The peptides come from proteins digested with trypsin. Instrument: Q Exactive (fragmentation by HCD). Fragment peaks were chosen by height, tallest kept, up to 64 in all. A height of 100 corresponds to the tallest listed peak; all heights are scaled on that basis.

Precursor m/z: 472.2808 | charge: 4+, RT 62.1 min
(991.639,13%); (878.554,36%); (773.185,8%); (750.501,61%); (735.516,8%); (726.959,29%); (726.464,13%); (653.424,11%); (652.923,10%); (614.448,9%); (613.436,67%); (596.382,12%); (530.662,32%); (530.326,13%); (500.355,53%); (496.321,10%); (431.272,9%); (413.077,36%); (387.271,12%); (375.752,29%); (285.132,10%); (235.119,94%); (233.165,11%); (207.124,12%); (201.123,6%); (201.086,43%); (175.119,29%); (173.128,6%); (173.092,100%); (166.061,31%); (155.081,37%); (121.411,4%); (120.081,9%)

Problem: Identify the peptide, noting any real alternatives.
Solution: AEPHFLSILQHLLLVR (secure)

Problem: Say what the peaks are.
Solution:
120.081 → immonium F
173.092 → a2
173.128 → internal LS-CO
175.119 → y1
201.086 → b2
201.123 → internal LS
207.124 → internal PH-CO
235.119 → internal PH
285.132 → internal HF
375.752 → y6²⁺
387.271 → y3
431.272 → y7-NH3²⁺
496.321 → y8²⁺
500.355 → y4
530.326 → y13³⁺
596.382 → y10²⁺
613.436 → y5
652.923 → y11²⁺
653.424 → y11²⁺+i
726.464 → y12²⁺
750.501 → y6
878.554 → y7
991.639 → y8

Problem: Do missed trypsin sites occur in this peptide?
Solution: The peptide contains none.

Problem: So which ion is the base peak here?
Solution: Peak at m/z 173.092, assigned a2: the first 2 residues (AE), charge 1+, minus CO.

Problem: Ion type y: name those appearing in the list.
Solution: y1, y3, y4, y5, y6, y7, y8, y10, y11, y12 and y13.